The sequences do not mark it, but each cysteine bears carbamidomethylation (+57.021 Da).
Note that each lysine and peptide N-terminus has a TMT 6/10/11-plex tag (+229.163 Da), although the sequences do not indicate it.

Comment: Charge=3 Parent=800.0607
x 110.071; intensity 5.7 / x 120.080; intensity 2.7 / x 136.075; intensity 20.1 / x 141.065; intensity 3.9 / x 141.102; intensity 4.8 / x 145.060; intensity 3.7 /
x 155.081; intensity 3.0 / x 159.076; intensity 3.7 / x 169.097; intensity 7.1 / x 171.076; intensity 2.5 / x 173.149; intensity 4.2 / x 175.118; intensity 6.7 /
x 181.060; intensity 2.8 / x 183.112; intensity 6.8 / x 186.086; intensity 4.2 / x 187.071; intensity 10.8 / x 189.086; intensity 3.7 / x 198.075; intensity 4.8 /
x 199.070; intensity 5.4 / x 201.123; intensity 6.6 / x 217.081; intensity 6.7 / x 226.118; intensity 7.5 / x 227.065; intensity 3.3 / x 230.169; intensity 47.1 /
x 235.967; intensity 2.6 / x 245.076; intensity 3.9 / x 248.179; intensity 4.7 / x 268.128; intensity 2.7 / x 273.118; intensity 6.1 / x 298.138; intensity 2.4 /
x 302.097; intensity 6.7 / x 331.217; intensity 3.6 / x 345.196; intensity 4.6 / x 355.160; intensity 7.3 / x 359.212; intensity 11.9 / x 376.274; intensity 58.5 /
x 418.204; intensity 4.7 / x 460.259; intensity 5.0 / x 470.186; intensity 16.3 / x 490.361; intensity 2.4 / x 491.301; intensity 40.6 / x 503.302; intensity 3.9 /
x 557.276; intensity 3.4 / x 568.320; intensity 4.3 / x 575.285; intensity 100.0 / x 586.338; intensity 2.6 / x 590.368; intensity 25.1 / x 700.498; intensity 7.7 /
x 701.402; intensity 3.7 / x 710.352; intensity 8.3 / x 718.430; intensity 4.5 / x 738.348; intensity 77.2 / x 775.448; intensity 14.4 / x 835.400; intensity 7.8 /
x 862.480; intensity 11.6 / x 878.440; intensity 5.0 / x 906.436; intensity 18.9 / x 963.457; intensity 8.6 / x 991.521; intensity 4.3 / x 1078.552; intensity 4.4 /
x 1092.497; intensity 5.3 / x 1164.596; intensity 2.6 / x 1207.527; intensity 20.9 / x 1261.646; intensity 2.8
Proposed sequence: ETDYPAGEDLSESGQVDK
Confidence: 99%
Competing matches: none close
Calculated monoisotopic mass: 2397.1589 Da | Explained intensity: 88% | Bond coverage: 17 of 17 | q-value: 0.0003 | Species: Homo sapiens | Observed mass: 2397.160 Da | Residues the ladder does not order: none
Labelled peaks: {"Imm-Y": 136.075, "internal PA-CO": 141.102, "internal SG": 145.060, "internal GE-CO": 159.076, "internal PA": 169.097, "internal LS-H2O": 183.112, "internal GQ": 186.086, "internal GE": 187.071, "internal TD-CO": 189.086, "internal TD-H2O": 199.070, "internal LS": 201.123, "internal TD": 217.081, "internal PAG": 226.118, "internal ED-H2O": 227.065, "cleaved tag": 230.169, "internal ED": 245.076, "internal SGQ": 273.118, "internal GED": 302.097, "a1": 331.217, "internal PAGE": 355.160, "b1": 359.212, "y1": 376.274, "b2": 460.259, "internal PAGED": 470.186, "y2": 491.301, "b3-H2O": 557.276, "b3": 575.285, "y3": 590.368, "y4-NH3": 701.402, "a4": 710.352, "y4": 718.430, "b4": 738.348, "y5": 775.448, "b5": 835.400, "y6": 862.480, "a6": 878.440, "b6": 906.436, "b7": 963.457, "y7": 991.521, "y8": 1078.552, "b8": 1092.497, "b9": 1207.527}

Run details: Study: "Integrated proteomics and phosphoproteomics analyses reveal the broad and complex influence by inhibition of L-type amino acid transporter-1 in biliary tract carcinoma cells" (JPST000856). The biological source of the sample is Homo sapiens. Experimental condition: strain: HuCCT1; material: biliary tract cancer cells; extract: whole proteome. Proteolytic enzyme: trypsin. Instrument of acquisition: Q Exactive.